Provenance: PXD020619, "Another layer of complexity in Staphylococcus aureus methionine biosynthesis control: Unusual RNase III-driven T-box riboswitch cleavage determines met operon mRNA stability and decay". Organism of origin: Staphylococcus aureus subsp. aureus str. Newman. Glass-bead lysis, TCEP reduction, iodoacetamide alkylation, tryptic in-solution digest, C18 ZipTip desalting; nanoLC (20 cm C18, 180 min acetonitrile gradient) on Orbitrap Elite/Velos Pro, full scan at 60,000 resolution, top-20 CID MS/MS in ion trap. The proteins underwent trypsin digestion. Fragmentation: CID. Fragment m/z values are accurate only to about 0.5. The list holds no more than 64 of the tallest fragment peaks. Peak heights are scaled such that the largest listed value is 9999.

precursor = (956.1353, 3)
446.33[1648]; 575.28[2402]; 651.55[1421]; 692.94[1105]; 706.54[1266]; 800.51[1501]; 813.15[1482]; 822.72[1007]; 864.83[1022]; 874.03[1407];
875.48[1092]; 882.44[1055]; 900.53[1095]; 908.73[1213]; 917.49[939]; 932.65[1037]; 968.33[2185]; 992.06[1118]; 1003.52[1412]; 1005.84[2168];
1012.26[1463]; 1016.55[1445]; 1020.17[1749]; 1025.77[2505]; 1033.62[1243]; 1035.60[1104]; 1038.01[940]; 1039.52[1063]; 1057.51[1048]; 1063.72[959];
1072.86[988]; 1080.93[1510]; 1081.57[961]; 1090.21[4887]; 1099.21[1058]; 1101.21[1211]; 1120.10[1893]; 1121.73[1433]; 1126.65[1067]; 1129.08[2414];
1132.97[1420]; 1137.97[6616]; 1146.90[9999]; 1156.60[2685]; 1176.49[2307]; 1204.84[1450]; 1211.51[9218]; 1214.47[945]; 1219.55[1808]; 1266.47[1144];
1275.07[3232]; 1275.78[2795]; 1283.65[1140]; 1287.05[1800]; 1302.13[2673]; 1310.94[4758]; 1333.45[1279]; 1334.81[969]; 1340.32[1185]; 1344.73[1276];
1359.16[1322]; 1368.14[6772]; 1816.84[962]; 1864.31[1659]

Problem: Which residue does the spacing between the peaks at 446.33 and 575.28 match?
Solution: The gap equals 128.95 and corresponds to glutamate (E), which has a residue mass of 129.04.

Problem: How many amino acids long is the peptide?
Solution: Length: 25 residues.

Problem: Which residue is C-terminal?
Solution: N = asparagine.

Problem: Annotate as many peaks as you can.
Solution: {"446.33": "y4", "575.28": "y5", "706.54": "b6", "800.51": "y7-NH3", "874.03": "y15 2+", "908.73": "b8 or b16-H2O 2+", "917.49": "b16 2+", "932.65": "y8", "968.33": "b17 2+", "1003.52": "b9-H2O", "1016.55": "y9-NH3 or b18-H2O 2+", "1025.77": "b18 2+", "1033.62": "y9", "1090.21": "b19 2+", "1137.97": "y20 2+", "1146.90": "b20 2+", "1211.51": "b21 2+", "1219.55": "y21 2+", "1266.47": "b22-H2O 2+", "1275.07": "b22 2+ or y11", "1310.94": "b23 2+", "1368.14": "b24 2+"}

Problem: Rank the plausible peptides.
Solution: STIQYISDLVDEVEKLTDEIEQANN
Match probability: 0.99

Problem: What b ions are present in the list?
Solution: b6, b16, b17, b18, b19, b20, b21, b23 and b24.

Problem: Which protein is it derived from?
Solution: Oligopeptidase F (pepF, A0A0H3KGB8), residues 580 to 604.

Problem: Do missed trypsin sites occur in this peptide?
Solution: Missed after K15; count 1.

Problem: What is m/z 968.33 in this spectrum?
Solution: The peak at m/z 968.33 belongs to b17 2+, i.e. the first 17 residues (STIQYISDLVDEVEKLT), charge 2+.